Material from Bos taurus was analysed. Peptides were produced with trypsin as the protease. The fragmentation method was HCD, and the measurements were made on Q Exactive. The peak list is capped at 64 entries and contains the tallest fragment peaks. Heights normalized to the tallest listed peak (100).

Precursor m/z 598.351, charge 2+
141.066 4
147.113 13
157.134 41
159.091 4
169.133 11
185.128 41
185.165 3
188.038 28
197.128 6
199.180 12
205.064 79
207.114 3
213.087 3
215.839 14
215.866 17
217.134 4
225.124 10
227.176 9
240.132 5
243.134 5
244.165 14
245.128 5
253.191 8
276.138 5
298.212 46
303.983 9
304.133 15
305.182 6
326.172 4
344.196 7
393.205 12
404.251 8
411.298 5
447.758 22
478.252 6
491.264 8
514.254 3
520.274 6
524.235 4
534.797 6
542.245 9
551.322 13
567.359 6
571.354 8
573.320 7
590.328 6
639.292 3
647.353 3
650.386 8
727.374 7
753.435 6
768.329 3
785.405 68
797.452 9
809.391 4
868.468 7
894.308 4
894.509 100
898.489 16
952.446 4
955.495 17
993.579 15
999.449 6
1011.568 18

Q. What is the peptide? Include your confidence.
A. AILLPDLSEPK
Estimated probability: 99%

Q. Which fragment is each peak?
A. y1 (147.113), a2 (157.134), b2 (185.128), y2 (244.165), b3 (298.212), int. LPD (326.172), y7^2+ (393.205), b4 (411.298), int. PDLSE (542.245), y5 (573.320), y7 (785.405), y8 (898.489), y9 (1011.568)

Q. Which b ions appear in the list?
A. b2, b3 and b4.

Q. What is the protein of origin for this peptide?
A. AT-hook containing transcription factor 1 (AHCTF1, A0ABI0NZI5), residues 2148 to 2158.

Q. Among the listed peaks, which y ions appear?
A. y1, y2, y5, y7, y8 and y9.

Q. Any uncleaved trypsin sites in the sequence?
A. No site was missed.